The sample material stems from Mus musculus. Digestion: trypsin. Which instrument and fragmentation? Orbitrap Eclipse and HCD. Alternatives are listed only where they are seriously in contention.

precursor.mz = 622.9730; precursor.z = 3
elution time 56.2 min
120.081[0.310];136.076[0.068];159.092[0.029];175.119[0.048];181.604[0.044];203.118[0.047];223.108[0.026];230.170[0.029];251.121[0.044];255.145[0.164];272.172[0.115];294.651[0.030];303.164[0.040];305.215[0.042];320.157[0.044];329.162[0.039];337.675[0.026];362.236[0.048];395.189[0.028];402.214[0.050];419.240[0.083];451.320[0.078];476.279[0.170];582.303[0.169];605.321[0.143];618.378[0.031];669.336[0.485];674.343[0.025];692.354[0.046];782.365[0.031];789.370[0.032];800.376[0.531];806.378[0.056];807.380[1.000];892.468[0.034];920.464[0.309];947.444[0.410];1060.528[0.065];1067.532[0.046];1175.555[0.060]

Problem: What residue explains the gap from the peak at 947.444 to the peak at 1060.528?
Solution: Subtraction gives 113.084, which matches the residue mass of leucine or isoleucine (L/I) (113.084).

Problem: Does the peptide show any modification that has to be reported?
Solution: Yes. The peptide carries the following: a TMTpro tag on the N-terminus.

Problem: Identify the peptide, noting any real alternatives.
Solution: (+304.21)-GNESDLFMSYFPR (0.99)

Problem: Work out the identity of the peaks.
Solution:
y1: 175.119
y2: 272.172
y3: 419.240
y4: 582.303
y5: 669.336
y6: 800.376
y7: 947.444
y8: 1060.528
y9: 1175.555
b1: 362.236
b2: 476.279
b3: 605.321
b4: 692.354
b5: 807.380
b6: 920.464
b7: 1067.532
y2-17: 255.145
y3-17: 402.214
y6-18: 782.365
b4-18: 674.343
b5-18: 789.370
a6: 892.468
Imm-F: 120.081
Imm-Y: 136.076
cleaved tag: 305.215

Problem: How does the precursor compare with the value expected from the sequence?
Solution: Taking 622.9720 as the calculated m/z, the error equals +1.5 ppm.